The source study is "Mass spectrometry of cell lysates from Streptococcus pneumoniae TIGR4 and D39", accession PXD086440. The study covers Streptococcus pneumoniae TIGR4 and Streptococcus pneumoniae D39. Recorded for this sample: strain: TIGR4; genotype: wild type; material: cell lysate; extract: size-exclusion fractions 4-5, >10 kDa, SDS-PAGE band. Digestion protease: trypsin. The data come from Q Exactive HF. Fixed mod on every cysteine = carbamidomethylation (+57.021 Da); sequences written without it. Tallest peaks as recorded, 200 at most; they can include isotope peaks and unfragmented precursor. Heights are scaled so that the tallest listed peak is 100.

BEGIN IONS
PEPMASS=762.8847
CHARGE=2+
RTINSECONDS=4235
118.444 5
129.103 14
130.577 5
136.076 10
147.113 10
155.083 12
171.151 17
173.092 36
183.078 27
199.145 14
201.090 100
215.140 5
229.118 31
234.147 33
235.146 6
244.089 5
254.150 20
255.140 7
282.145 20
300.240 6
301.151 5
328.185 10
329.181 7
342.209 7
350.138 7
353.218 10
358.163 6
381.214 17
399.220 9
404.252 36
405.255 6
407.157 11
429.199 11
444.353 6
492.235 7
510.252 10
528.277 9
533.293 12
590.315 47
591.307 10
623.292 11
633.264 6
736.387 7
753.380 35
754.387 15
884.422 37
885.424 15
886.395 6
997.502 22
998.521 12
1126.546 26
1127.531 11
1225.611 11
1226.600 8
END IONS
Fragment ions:
147.11 y1
234.15 y2
404.25 y4
533.29 y5
590.32 y6
753.38 y7
884.42 y8
997.50 y9
1126.55 y10
1225.61 y11
201.09 b2
399.22 b4
129.10 y1-H2O
183.08 b2-H2O
282.15 b3-H2O
381.21 b4-H2O
510.25 b5-H2O
173.09 a2
171.15 internal VV-CO
199.15 internal VV
229.12 internal VE
328.19 internal VVE
350.14 internal YGE
407.16 internal YGEG
136.08 imm(Y)
405.26 y4 isotope
754.39 y7 isotope
885.42 y8 isotope
Interpretation: EAVVEIMYGEGISK
Reliability: very strong
Mods: none
Calculated mass: 1523.7541 Da
Taxon: Streptococcus pneumoniae
Precursor neutral mass: 1523.755 Da
Order not fixed by the main ion series: E1-A2, G11-I12